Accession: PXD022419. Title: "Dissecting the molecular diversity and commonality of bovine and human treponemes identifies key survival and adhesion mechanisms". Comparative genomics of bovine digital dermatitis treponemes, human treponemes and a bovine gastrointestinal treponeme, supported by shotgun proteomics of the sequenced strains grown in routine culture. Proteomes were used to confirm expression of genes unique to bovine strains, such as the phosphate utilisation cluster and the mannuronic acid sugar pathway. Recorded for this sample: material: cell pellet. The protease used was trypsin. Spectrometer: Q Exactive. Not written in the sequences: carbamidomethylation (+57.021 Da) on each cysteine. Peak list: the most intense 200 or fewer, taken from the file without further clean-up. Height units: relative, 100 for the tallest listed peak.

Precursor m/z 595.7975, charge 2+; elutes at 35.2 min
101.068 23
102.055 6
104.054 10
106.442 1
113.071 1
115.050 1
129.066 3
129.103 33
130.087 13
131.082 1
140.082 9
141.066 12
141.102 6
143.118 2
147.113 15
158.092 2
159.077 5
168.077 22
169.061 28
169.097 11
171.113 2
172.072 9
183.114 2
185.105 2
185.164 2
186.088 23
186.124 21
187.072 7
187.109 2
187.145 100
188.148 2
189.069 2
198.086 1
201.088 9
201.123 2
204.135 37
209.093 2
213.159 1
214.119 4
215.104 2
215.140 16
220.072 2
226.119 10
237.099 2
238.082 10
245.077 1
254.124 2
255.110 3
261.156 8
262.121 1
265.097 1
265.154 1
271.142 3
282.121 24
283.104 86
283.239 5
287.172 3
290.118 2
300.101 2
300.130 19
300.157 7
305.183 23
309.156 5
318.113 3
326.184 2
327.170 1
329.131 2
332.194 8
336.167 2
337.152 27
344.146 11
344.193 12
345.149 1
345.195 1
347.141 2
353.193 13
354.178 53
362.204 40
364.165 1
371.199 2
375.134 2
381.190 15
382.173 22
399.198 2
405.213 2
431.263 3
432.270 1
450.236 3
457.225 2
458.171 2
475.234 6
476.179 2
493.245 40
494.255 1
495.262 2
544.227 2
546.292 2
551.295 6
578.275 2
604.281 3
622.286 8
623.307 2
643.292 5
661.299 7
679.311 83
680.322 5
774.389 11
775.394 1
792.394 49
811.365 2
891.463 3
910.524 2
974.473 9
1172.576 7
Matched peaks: y1+ +K (147.113), y2+ +G (204.135), y3+ +T (305.183), y4+ +G (362.204), y5+ +M (493.245), y6+ +E (622.286), y7+ +G (679.311), y8+ +L (792.394), y9+ +V (891.463), b2+ +QG (186.088), b3+ +N (300.130), b4+ +V (399.198), y1-H2O+ (129.103), y1-NH3+ (130.087), y2-H2O+ (186.124), y2-NH3+ (187.109), y3-H2O+ (287.172), y4-H2O+ (344.193), y5-H2O+ (475.234), y6-H2O+ (604.281), y7-H2O+ (661.299), y8-H2O+ (774.389), y10-H2O++ (494.255), b2-H2O+ (168.077), b2-NH3+ (169.061), b3-H2O+ (282.121), b3-NH3+ (283.104), b4-H2O+ (381.190), b4-NH3+ (382.173), b5-NH3+ (495.262), b6-H2O+ (551.295), a2+ (158.092), GT-CO internal (131.082), GT-H2O internal (141.066), LG-CO internal (143.118), GT internal (159.077), LG internal (171.113), GN internal (172.072), VL-CO internal (185.164), GE internal (187.072), MG internal (189.069), VL internal (213.159), NV internal (214.119), GNV internal (271.142), MGT internal (290.118), GEM-H2O internal (300.101), LGE internal (300.157), GEM internal (318.113), MGTG internal (347.141), GEMG internal (375.134), immonium E (102.055), immonium M (104.054), y4-H2O+ iso1 (345.195), y8-H2O+ iso1 (775.394)
Proposed peptides: {"QGNVLGEMGTGK": 0.99}
Modifications: none
Molecular formula: C48H83N15O18S
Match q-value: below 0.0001
Precursor neutral mass: 1189.580 Da
Stretches of unproven order: Q1-G2